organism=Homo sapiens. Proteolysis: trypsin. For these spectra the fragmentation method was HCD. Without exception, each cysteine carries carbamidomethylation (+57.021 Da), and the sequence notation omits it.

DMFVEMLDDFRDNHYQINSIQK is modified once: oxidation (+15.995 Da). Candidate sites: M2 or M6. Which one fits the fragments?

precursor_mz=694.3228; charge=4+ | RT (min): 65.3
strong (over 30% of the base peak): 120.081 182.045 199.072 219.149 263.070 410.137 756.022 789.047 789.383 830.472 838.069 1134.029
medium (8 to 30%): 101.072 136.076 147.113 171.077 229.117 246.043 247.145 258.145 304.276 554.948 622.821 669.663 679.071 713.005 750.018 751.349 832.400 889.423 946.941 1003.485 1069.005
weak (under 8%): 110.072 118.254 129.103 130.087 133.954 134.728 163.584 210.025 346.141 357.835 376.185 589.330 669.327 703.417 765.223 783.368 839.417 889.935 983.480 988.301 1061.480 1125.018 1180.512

Supporting ion data: b2 at 263.070, y18³⁺ at 756.022 and y20³⁺ at 838.069. Fit: M2, not M6. DM(ox)FVEMLDDFRDNHYQINSIQK, modified at M2.

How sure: 0.99
Matched peaks: 101.072 [Imm-Q]; 110.072 [Imm-H]; 120.081 [Imm-F]; 129.103 [y1-H2O]; 130.087 [y1-NH3]; 136.076 [Imm-Y]; 147.113 [y1]; 199.072 [b2-CH4SO]; 219.149 [int. FV-CO]; 229.117 [int. VE]; 247.145 [int. FV]; 258.145 [y2-NH3]; 263.070 [b2]; 346.141 [b3-CH4SO]; 376.185 [int. FVE]; 410.137 [b3]; 554.948 [y13³⁺]; 589.330 [y5]; 622.821 [y10²⁺]; 669.327 [y16³⁺]; 669.663 [y16³⁺+i]; 713.005 [y17³⁺]; 756.022 [y18³⁺]; 789.047 [y19³⁺]; 789.383 [y19³⁺+i]; 830.472 [y7]; 838.069 [y20³⁺]; 889.423 [y14²⁺]; 946.941 [y15²⁺]; 1003.485 [y16²⁺]; 1069.005 [y17²⁺]; 1125.018 [y18-NH3²⁺]